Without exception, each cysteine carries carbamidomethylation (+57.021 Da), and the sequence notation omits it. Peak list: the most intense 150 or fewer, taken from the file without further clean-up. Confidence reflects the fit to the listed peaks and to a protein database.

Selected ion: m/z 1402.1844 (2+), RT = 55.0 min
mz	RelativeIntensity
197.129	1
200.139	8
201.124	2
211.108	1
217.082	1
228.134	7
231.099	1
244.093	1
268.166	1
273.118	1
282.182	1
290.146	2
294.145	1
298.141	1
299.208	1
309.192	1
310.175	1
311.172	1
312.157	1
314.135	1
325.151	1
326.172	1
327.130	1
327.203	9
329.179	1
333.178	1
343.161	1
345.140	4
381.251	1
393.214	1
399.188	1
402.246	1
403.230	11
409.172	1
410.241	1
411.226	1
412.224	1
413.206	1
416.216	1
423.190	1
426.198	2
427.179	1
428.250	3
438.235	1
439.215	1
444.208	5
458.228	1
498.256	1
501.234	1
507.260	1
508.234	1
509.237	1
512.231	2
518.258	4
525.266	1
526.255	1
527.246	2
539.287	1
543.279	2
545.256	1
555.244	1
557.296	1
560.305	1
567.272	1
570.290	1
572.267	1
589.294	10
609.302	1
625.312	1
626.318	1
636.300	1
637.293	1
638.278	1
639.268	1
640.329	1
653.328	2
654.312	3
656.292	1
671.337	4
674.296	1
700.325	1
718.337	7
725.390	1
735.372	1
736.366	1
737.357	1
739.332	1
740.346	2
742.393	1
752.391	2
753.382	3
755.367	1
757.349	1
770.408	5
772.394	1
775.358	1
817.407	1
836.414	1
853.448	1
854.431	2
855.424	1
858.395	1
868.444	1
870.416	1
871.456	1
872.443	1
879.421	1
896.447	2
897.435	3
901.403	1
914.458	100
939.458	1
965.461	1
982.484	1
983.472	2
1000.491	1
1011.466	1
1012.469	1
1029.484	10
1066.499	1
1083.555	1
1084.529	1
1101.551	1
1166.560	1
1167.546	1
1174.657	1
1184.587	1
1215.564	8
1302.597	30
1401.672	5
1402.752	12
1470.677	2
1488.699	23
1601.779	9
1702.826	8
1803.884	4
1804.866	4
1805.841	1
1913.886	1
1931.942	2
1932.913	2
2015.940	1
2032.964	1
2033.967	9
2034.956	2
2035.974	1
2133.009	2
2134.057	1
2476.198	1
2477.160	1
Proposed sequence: NLVTDQVTETTLSVSWDPVEADIDR
Assignment confidence: very high
Close rivals: -
PTMs: none
Formula: C120H191N31O46
Theoretical neutral mass: 2802.3559 Da
Matched intensity: 79%
Protein: Tenascin-N (Tnn, Q80Z71)
Species: Mus musculus
Residues whose order the peaks leave open: N1-L2, S13-V14, D24-R25
Explained peaks: 197.129 -> internal PV, 200.139 -> a2, 201.124 -> internal VT, 211.108 -> b2-NH3, 217.082 -> internal TD, 228.134 -> b2, 231.099 -> internal TE, 244.093 -> internal DQ, 273.118 -> y2-NH3, 290.146 -> y2, 299.208 -> a3, 309.192 -> b3-H2O, 310.175 -> b3-NH3, 312.157 -> internal DPV, 326.172 -> internal PVE, 327.130 -> internal TDQ-H2O, 327.203 -> b3, 343.161 -> internal DQV, 345.140 -> internal TDQ, 403.230 -> y3, 410.241 -> b4-H2O, 411.226 -> b4-NH3, 428.250 -> b4, 444.208 -> internal VTDQ, 458.228 -> internal QVTE, 501.234 -> y4-NH3, 518.258 -> y4, 525.266 -> b5-H2O, 526.255 -> b5-NH3, 543.279 -> b5, 572.267 -> y5-NH3, 589.294 -> y5, 653.328 -> b6-H2O, 654.312 -> b6-NH3, 671.337 -> b6, 700.325 -> y6-H2O, 718.337 -> y6, 752.391 -> b7-H2O, 753.382 -> b7-NH3, 770.408 -> b7, 817.407 -> y7, 853.448 -> b8-H2O, 854.431 -> b8-NH3, 871.456 -> b8, 896.447 -> y8-H2O, 897.435 -> y8-NH3, 914.458 -> y8, 982.484 -> b9-H2O, 983.472 -> b9-NH3, 1000.491 -> b9, 1011.466 -> y9-H2O, 1012.469 -> y9-H2O iso1, 1029.484 -> y9, 1101.551 -> b10, 1184.587 -> b11-H2O, 1215.564 -> y10, 1302.597 -> y11, 1470.677 -> y13-H2O, 1488.699 -> y13, 1601.779 -> y14, 1702.826 -> y15, 1803.884 -> y16, 1932.913 -> y17, 2015.940 -> y18-H2O, 2033.967 -> y18, 2034.956 -> y18 iso1, 2035.974 -> y18 iso2, 2477.160 -> y22

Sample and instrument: The sample was prepared from Mus musculus. Sample details: strain: C57BL/6; material: knee joint cartilage; health: osteoarthritis (anterior cruciate ligament transection). Proteins were digested with trypsin. Run on Q Exactive HF.